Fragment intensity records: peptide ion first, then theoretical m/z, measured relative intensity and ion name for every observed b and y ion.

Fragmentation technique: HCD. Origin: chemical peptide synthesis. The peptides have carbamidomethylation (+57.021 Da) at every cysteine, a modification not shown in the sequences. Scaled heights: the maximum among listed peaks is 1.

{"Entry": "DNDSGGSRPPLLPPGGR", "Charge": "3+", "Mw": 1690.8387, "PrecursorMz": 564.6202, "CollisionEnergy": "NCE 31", "peak_list": [[175.119, 0.38, "y1"], [230.077, 0.33, "b2"], [232.140, 0.01, "y2"], [242.137, 0.57, "y5^2"], [289.162, 0.05, "y3"], [345.104, 0.12, "b3"], [386.215, 0.22, "y4"], [432.136, 0.01, "b4"], [452.274, 0.15, "y9^2"], [483.267, 0.71, "y5"], [489.158, 0.01, "b5"], [492.212, 0.06, "b10^2"], [530.325, 0.08, "y10^2"], [573.841, 0.09, "y11^2"], [596.352, 0.13, "y6"], [602.352, 0.43, "y12^2"], [605.297, 0.07, "b12^2"], [630.862, 1.00, "y13^2"], [674.378, 0.86, "y14^2"], [702.349, 0.01, "b14^2"], [709.436, 0.04, "y7"], [731.892, 0.55, "y15^2"], [788.913, 0.04, "y16^2"], [789.312, 0.01, "b8"], [806.488, 0.01, "y8"], [886.365, 0.03, "b9"], [903.541, 0.07, "y9"], [1096.502, 0.06, "b11"], [1209.586, 0.01, "b12"]]}

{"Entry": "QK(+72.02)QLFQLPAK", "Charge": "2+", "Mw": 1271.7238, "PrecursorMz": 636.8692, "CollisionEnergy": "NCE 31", "peak_list": [[147.113, 0.77, "y1"], [218.150, 0.20, "y2"], [315.203, 1.00, "y3"], [329.182, 0.41, "b2"], [359.200, 0.07, "b5^2"], [423.229, 0.07, "b6^2"], [428.287, 0.33, "y4"], [457.241, 0.12, "b3"], [528.298, 0.01, "b8^2"], [556.345, 0.13, "y5"], [570.325, 0.02, "b4"], [572.840, 0.01, "y9^2"], [703.414, 0.44, "y6"], [816.498, 0.25, "y7"], [845.452, 0.05, "b6"], [944.556, 0.33, "y8"], [958.536, 0.01, "b7"], [1055.588, 0.03, "b8"], [1144.672, 0.02, "y9"]]}

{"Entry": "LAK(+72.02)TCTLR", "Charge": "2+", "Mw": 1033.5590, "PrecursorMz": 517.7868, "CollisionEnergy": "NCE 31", "peak_list": [[175.119, 1.00, "y1"], [185.128, 0.91, "b2"], [288.203, 0.15, "y2"], [325.668, 0.04, "y5^2"], [385.245, 0.80, "b3"], [389.251, 0.30, "y3"], [461.245, 0.04, "y7^2"], [486.292, 0.13, "b4"], [549.281, 0.01, "y4"], [646.323, 0.03, "b5"], [747.371, 0.02, "b6"]]}